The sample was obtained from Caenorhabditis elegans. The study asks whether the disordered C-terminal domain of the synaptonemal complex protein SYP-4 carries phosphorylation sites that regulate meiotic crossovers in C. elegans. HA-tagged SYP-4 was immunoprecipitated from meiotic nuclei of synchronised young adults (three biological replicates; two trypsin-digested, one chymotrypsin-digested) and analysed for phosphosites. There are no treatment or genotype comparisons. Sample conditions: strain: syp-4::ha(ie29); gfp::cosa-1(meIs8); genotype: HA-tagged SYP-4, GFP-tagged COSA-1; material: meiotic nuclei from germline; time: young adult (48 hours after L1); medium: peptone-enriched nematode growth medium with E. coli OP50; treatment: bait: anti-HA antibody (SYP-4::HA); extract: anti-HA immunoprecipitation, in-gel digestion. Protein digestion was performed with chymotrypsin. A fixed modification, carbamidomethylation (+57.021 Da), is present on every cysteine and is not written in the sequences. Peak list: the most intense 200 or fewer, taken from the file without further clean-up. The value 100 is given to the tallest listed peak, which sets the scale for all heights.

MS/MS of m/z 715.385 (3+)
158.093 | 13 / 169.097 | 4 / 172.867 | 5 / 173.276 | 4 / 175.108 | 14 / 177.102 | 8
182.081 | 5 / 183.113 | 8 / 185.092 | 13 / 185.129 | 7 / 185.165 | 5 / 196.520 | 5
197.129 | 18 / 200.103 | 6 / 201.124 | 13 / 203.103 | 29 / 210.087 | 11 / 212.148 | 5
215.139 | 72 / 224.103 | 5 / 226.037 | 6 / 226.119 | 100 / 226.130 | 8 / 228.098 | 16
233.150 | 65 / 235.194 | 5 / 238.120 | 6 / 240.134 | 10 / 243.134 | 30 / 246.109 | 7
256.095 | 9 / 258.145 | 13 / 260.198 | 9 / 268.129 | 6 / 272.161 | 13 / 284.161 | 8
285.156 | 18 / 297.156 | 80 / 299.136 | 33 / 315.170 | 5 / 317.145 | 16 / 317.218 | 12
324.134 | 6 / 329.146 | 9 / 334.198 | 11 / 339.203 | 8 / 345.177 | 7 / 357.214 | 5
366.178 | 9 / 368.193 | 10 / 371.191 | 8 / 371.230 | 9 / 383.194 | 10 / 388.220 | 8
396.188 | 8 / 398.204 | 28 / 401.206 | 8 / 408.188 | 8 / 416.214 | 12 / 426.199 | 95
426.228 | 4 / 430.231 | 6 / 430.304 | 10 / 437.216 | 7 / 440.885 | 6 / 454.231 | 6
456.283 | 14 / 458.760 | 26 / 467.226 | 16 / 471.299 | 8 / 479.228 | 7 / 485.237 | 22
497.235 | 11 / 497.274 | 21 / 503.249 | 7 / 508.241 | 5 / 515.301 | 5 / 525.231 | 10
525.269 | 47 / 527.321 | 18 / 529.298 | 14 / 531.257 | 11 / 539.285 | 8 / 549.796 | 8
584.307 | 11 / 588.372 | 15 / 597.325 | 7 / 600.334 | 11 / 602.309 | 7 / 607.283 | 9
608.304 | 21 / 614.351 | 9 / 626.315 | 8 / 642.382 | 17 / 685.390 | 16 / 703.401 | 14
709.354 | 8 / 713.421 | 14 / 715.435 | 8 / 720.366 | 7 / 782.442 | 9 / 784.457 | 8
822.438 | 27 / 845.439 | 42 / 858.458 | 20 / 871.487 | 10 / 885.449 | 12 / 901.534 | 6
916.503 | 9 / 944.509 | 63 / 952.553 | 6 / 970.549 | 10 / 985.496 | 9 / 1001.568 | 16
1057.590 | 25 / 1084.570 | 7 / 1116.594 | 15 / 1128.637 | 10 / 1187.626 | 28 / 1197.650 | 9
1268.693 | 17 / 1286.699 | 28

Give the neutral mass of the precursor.
Result 2143.133 Da; calc: (m/z − 1.00728) × 3.

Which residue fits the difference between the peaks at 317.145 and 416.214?
They sit 99.069 apart, and that matches valine (V) (residue mass 99.068).

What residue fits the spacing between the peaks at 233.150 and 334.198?
The interval measures 101.048 and matches threonine (T), residue mass 101.048.

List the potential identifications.
ASSAVSVKDVLASAPQAEVTTL
Posterior probability: 99%

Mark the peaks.
426.199 PQAE internal, 297.156 APQ internal, 215.139 y(2)-H2O, 233.150 y(2), 944.509 b(10), 525.269 PQAEV internal, 845.439 b(9), 299.136 b(4)-H2O, 398.204 b(5)-H2O, 1286.699 b(14), 1057.590 b(11), 485.237 b(6)-H2O, 858.458 y(8), 1268.693 b(14)-H2O, 228.098 b(3)-H2O, 317.145 b(4), 456.283 KDVL internal, 529.298 b(11)++, 272.161 LAS internal, 258.145 SAV internal, 416.214 b(5), 334.198 y(3), 584.307 b(7)-H2O, 368.193 APQA internal, 240.134 SAV-H2O internal, 1128.637 b(12), 371.230 VLAS internal, 1197.650 b(13)-H2O, 329.146 QAE internal, 388.220 a(5), 626.315 PQAEVT internal, 401.206 AEVT internal, 246.109 b(3), 503.249 b(6), 345.177 SSAV internal, 602.309 b(7), 430.231 SVKD internal, 357.214 AVSV internal

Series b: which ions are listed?
b3, b4, b5, b6, b7, b9, b10, b11, b12 and b14.

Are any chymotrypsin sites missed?
1 in total, after L11.

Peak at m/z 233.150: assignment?
The ion y(2) accounts for m/z 233.150: the last 2 residues (TL), charge 1+.

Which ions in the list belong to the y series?
y2, y3 and y8.